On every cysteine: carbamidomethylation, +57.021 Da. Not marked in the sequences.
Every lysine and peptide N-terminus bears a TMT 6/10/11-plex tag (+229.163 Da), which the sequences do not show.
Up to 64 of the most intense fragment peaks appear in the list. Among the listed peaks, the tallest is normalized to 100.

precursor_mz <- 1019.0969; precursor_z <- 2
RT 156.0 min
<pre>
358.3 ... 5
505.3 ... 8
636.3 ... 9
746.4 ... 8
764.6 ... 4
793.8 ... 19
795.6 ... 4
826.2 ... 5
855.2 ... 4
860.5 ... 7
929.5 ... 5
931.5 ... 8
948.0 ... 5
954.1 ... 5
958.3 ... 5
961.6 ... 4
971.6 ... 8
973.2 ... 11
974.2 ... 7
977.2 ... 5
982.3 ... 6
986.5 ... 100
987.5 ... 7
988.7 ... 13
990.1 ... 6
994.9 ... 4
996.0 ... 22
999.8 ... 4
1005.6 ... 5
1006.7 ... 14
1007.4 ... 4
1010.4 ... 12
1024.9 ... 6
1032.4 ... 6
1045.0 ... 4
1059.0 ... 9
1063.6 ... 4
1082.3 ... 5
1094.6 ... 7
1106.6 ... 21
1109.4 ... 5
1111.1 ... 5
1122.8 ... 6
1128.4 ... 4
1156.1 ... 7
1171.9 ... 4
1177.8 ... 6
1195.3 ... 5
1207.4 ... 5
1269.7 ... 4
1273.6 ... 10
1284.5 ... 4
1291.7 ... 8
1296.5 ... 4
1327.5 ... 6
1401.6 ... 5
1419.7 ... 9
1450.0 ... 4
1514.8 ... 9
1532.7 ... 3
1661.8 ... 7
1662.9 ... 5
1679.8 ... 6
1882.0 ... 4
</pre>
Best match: QFLQNATQLQLFK
Chance of being right: 99%
PTMs: only the fixed ones
Formula: C89[13C]8H155N21[15N]2O24
Monoisotopic mass: 2036.1824 Da
Precursor mass error: -1.6 ppm
Matched intensity: 26%
Backbone bonds with an ion: 11 of 12
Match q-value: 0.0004
Precursor neutral mass: 2036.179 Da
Order not shown by the fragments: Q8-L9
What each peak is:
  636.3 y3 +LFK
  764.6 y4 +Q
  1005.6 y6 +QL
  1106.6 y7 +T
  1177.8 y8 +A
  1291.7 y9 +N
  1419.7 y10 +Q
  1532.7 y11 +L
  1679.8 y12 +F
  746.4 b4
  931.5 b6 +NA
  1032.4 b7 +T
  1273.6 b9 +QL
  1401.6 b10 +Q
  1514.8 b11 +L
  1661.8 b12 +F
  988.7 y6-NH3

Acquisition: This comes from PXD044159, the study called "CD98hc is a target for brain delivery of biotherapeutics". The sample under study is from Homo sapiens. The protease used was trypsin. How were the spectra acquired? On Orbitrap Fusion, using CID. MS2 resolution: low (0.5 m/z tolerance).